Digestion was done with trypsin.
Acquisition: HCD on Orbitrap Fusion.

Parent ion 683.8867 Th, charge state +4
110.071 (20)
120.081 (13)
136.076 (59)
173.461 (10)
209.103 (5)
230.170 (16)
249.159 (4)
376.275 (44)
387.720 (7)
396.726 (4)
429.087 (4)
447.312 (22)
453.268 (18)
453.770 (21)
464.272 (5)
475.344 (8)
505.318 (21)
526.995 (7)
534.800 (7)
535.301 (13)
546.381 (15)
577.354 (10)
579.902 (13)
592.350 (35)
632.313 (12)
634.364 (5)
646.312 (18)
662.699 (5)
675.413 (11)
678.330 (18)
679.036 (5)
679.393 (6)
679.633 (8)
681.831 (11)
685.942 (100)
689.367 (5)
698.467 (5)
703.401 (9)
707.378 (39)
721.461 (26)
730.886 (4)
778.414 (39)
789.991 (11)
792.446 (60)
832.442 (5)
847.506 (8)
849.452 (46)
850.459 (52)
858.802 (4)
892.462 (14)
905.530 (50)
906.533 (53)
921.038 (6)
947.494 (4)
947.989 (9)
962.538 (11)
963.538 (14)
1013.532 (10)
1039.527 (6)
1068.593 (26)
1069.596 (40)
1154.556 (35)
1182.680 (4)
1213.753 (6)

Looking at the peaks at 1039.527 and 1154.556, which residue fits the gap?
The gap is 115.029, which matches aspartate (D), residue mass 115.027.

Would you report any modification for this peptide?
Yep: a TMT 6/10/11-plex tag on the N-terminus, a TMT 6/10/11-plex tag on K13 and a TMT 6/10/11-plex tag on K18.

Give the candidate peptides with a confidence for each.
  [+229.1629]-DAFDTLFDHAPDK[+229.1629]LNVVK[+229.1629], 99%

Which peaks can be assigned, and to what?
376.28 -> y1 | 475.34 -> y2 | 579.90 -> y6(2+) | 685.94 -> y8(2+) | 721.46 -> y9(2+) | 789.99 -> y10(2+) | 527.00 -> y10(3+) | 847.51 -> y11(2+) | 921.04 -> y12(2+) | 678.33 -> b4 | 892.46 -> b6 | 1039.53 -> b7 | 1154.56 -> b8 | 646.31 -> b9(2+) | 681.83 -> b10(2+) | 679.63 -> precursor-17(4+) | 110.07 -> Imm-H | 120.08 -> Imm-F | 230.17 -> cleaved tag